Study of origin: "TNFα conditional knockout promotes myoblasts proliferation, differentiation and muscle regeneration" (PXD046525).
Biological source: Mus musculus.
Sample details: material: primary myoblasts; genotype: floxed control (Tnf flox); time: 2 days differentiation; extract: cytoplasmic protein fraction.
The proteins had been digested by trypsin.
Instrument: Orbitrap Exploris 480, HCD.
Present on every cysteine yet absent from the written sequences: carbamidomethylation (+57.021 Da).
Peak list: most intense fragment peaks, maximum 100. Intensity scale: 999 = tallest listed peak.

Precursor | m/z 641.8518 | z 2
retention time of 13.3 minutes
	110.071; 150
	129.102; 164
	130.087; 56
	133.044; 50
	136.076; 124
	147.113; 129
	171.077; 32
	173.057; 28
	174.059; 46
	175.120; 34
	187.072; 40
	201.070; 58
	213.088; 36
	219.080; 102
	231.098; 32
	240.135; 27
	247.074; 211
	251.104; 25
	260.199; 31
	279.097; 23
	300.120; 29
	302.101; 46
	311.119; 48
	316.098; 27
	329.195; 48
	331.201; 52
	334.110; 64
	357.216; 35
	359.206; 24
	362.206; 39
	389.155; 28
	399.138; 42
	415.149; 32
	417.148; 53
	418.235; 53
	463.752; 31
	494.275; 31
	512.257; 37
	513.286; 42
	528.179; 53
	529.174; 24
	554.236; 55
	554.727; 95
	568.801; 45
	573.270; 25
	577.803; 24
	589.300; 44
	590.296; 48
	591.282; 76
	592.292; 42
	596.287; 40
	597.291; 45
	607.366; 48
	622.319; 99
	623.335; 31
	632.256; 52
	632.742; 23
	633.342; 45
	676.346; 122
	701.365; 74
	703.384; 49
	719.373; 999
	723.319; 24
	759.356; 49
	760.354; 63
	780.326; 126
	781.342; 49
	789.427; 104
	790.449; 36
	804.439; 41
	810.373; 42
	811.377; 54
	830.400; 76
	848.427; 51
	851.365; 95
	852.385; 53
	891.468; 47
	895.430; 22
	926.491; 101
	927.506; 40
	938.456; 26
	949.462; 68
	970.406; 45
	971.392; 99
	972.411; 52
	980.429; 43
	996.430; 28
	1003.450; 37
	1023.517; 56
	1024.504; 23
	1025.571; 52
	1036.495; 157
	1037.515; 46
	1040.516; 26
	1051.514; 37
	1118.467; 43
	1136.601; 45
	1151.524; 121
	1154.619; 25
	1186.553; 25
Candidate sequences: {"KEVHLGACGALK": "99%"}
PTMs: only the fixed ones | Elemental formula: C55H95N17O16S | Calculated mass: 1281.6863 Da | Intensity explained: 23% | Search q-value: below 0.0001 | Neutral mass: 1281.689 Da | Order not fixed by the main ion series: G6-C8, G9-A10
Identified fragments: 129.102 -> y1-H2O, 110.071 -> Imm-H, 147.113 -> y1, 676.346 -> y7, 789.427 -> y8, 926.491 -> y9, 1023.517 -> b10, 130.087 -> y1-NH3, 1025.571 -> y10, 133.044 -> Imm-C(cam), 607.366 -> b5, 1136.601 -> b11, 568.801 -> b11 2+, 633.342 -> prec-NH3 2+, 513.286 -> y10 2+, 512.257 -> b10 2+, 357.216 -> b3, 260.199 -> y2, 494.275 -> b4, 463.752 -> y9 2+, 240.135 -> b2-H2O, 1154.619 -> y11, 577.803 -> y11 2+, 359.206 -> b7-H2O 2+, 895.430 -> b8
Probable co-eluting peptide: MDSTEPPYSQK (2+), giving 247.074 -> b2, 334.110 -> b3, 362.206 -> y3, 622.319 -> y5, 719.373 -> y6, 949.462 -> y8, 1036.495 -> y9, 1151.524 -> y10